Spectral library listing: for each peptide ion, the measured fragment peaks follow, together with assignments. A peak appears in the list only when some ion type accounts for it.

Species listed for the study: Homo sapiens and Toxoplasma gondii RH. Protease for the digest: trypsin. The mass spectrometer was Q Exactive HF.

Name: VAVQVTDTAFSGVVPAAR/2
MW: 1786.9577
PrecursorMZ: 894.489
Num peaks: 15
200.140 44 internal VQ-28
228.135 34 internal VQ
398.241 40 b4
414.248 110 y4
513.316 52 y5
669.404 50 y7
687.348 24 y14-17^2+
756.441 103 y8
903.505 261 y9
974.545 202 y10
1075.585 293 y11
1190.618 316 y12
1291.670 999 y13
1373.699 419 y14-17
1390.728 390 y14
Confidence: 99%